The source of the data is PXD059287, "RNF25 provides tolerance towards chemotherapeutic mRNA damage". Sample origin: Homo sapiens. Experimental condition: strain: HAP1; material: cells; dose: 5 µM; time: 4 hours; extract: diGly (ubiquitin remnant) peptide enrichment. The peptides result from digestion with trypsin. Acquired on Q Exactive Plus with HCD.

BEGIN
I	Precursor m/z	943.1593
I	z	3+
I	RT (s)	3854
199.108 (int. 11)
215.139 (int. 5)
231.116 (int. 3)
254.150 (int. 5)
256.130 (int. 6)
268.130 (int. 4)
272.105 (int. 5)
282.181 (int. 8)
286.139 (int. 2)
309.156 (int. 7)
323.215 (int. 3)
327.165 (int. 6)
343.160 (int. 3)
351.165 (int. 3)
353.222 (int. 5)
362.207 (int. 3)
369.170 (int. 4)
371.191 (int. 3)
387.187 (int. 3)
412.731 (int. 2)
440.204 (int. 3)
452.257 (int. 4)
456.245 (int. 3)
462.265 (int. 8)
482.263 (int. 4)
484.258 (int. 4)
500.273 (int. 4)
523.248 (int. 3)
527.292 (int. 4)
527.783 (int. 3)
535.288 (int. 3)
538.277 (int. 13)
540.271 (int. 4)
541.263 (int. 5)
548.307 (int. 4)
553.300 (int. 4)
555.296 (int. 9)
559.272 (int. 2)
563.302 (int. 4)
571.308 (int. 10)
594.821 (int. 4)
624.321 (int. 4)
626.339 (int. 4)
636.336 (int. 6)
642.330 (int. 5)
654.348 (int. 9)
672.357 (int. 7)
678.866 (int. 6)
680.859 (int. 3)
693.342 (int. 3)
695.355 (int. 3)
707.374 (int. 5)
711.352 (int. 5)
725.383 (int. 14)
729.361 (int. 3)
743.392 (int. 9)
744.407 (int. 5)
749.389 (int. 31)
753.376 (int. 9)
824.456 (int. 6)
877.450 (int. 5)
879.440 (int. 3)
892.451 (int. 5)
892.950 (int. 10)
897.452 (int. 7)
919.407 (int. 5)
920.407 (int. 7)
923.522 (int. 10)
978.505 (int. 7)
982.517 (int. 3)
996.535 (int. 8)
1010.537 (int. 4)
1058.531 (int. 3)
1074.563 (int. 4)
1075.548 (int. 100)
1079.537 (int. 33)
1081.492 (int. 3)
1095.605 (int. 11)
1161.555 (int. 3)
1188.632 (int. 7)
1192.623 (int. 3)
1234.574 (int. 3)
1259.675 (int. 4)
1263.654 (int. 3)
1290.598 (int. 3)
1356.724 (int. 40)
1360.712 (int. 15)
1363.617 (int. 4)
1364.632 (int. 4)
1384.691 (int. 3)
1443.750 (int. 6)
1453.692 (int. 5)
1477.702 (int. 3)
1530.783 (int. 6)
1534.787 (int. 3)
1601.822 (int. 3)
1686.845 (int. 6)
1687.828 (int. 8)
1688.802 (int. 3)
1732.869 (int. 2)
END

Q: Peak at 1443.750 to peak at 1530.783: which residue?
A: The interval measures 87.033 and matches serine (S), residue mass 87.032.

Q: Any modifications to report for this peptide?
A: Reportable modification: yes; a heavy SILAC label on R29.

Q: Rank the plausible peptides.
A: TAPTSTIAPGVVMASSPALPTQPAEEAAR[Label:13C(6)]
Conf.: 0.99

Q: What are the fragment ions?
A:
mz,ion
199.11,int(PT)
215.14,int(TI)
231.12,int(VM)
254.15,int(PGV)
256.13,int(SPA)
268.13,int(PTS-H2O)
282.18,int(IAP)
286.14,int(PTS)
309.16,int(PTQ-H2O)
323.22,y3+
327.17,int(PTQ)
343.16,int(ASSP)
371.19,b4+
387.19,int(PTST)
452.26,y4+
484.26,int(PGVVM)
500.27,int(PTSTI)
538.28,y10++
541.26,b6-H2O+
555.30,int(PGVVMA)
559.27,b6+
571.31,int(PTSTIA)
594.82,y11++
654.35,b7-H2O+
672.36,b7+
678.87,y13++
725.38,b8-H2O+
743.39,b8+
749.39,y7+
877.45,y8+
978.51,y9+
996.54,b11+
1058.53,y10-NH3+
1075.55,y10+
1095.61,b12+
1188.63,y11+
1259.68,y12+
1356.72,y13+
1443.75,y14+
1530.78,y15+
1601.82,y16+
1732.87,y17+

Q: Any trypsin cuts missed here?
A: No site was missed.

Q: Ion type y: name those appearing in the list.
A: y3, y4, y7, y8, y9, y10, y11, y12, y13, y14, y15, y16 and y17.